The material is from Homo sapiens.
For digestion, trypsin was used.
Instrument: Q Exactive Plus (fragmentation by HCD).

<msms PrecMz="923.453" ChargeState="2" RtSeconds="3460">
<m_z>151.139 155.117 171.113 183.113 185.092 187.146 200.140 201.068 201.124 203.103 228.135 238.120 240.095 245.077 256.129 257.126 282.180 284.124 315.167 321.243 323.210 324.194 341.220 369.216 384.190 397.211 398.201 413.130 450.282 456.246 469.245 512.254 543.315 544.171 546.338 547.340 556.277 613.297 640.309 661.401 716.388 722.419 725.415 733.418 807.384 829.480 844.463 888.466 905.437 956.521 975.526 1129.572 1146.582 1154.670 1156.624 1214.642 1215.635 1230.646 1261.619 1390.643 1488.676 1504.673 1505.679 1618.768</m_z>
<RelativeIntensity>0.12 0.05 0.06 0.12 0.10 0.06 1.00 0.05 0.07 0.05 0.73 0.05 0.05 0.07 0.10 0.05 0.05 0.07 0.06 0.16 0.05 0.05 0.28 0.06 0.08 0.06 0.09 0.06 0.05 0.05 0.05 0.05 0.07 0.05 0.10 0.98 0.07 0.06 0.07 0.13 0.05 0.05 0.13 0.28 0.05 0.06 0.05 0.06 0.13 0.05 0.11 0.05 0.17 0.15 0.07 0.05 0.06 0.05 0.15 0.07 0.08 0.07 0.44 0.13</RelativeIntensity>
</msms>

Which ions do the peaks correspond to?
151.139,y_1 +K(+4)
321.243,y_3 +GL
450.282,y_4 +E
547.340,y_5 +P
733.418,y_6 +W
975.526,y_8 +NQ
1146.582,y_10 +GN
1261.619,y_11 +D
1390.643,y_12 +E
1505.679,y_13 +D
1618.768,y_14 +I
228.135,b_2 +NL
341.220,b_3 +I
456.246,b_4 +D
716.388,y_6-NH3
844.463,y_7-NH3
1129.572,y_10-NH3
1488.676,y_13-NH3
323.210,b_3-H2O
324.194,b_3-NH3
200.140,a_2
171.113,internal GL
245.077,internal DE
284.124,internal PEG
397.211,internal PEGL

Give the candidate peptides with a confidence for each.
NLIDEDGNNQWPEGLK(+4)
Confidence: 99%
Alternative assignments: n/a

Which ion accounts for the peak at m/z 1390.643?
The peak at m/z 1390.643 belongs to y_12, i.e. the last 12 residues (EDGNNQWPEGLK), charge 1+.

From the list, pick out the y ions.
y1, y3, y4, y5, y6, y8, y10, y11, y12, y13 and y14.

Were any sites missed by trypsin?
Missed sites: 0.